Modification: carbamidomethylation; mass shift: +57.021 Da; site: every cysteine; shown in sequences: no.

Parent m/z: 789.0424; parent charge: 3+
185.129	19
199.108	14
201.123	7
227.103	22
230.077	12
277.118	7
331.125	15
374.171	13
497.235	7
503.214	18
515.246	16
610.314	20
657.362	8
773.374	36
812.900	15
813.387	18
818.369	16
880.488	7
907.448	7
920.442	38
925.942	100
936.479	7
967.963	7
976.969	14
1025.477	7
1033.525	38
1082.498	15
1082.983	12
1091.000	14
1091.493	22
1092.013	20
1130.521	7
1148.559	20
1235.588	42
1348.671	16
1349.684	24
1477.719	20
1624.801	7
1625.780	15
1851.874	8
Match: ALDNTPEFELSDIFYFCRK - 99%
Molecular formula: C108H157N25O33S
Calculated mass: 2364.1096 Da
Share of listed intensity explained: 81%
Bond coverage: 11 of 18
Taxon: Homo sapiens
Observed mass: 2364.105 Da
Marked peaks: 185.13 (b2); 199.11 (internal TP); 201.12 (internal LS); 227.10 (internal PE); 230.08 (internal DN); 277.12 (internal EF); 331.13 (internal DNT); 374.17 (internal PEF); 497.24 (b5-H2O); 503.21 (internal PEFE); 515.25 (b5); 610.31 (y4); 773.37 (y5); 812.90 (y12++); 920.44 (y6); 925.94 (y14++); 967.96 (y15-NH3++); 1033.53 (y7); 1082.50 (y17-NH3++); 1091.00 (y17++); 1091.49 (y17++ isotope); 1130.52 (b10); 1148.56 (y8); 1235.59 (y9); 1348.67 (y10); 1349.68 (y10 isotope); 1477.72 (y11); 1624.80 (y12)

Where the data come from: Organism of origin: Homo sapiens. The sample: strain: U2OS; treatment: hydroxyurea; time: 2 h; extract: His10-SUMO-2 conjugate purification (denaturing). Digested with trypsin. Ion dissociation was performed by HCD.